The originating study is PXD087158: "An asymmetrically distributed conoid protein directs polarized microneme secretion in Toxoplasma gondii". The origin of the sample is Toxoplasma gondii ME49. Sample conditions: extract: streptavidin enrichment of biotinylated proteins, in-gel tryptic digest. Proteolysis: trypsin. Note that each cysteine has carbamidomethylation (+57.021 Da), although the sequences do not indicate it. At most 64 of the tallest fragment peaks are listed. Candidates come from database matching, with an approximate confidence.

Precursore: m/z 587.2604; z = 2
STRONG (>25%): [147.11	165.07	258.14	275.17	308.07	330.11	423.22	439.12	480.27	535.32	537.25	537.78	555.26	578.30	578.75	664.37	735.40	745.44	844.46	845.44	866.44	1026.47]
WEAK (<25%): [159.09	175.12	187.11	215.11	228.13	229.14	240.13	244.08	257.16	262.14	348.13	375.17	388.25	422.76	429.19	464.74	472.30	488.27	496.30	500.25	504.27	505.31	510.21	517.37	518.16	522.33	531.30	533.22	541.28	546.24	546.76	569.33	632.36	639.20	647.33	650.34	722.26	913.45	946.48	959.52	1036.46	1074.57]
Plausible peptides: {"M[Oxidation]CMAEFLQK": "very high"}
Molecular formula: C49H80N12O15S3
Mass error: +2.9 ppm
Organism: Toxoplasma gondii
Measured neutral mass: 1172.506 Da
Residues whose order the peaks leave open: none
Explained peaks: y1 147.11, b2-64 244.08, y2-18 257.16, y2 275.17, b2 308.07, y3 388.25, b3 439.12, y4 535.32, precursor-64^2+ 555.26, precursor-17^2+ 578.75, b5 639.20, y5-17 647.33, y5 664.37, b6-64 722.26, y6 735.40, y7 866.44, y8 1026.47
Another precursor seems to contribute: VDDVLKELDK/2 at m/z 587.32, with y2 262.14, y4 504.27, y5 632.36, y6 745.44, y9 1074.57